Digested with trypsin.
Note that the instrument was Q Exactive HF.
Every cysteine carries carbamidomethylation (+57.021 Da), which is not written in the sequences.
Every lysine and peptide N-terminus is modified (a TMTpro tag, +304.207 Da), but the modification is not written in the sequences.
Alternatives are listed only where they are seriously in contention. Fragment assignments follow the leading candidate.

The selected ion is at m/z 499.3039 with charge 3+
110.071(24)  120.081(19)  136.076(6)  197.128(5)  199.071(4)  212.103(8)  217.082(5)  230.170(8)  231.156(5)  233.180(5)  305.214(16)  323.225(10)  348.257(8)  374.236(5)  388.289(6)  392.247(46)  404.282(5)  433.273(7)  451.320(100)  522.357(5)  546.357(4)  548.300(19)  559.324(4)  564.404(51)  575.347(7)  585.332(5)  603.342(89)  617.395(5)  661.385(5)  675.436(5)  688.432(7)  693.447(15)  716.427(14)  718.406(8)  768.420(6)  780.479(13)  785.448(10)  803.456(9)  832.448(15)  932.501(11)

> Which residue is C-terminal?
Lysine, K.

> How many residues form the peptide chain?
It contains 8 residues.

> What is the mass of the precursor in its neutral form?
It comes to 1494.890 Da, via (m/z − 1.00728) × 3.

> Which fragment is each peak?
y1 +K: 451.32
y2 +I: 564.40
y3 +E: 693.45
y4 +S: 780.48
b1 +S: 392.25
b3 +PN: 603.34
b4 +L: 716.43
b5 +S: 803.46
b6 +E: 932.50
y3-H2O: 675.44
b3-H2O: 585.33
b5-H2O: 785.45
a3: 575.35
a4: 688.43
int SE-H2O: 199.07
int PN: 212.10
int SE: 217.08
intact tag: 305.21

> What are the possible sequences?
SPNLSEIK
Conf.: 99%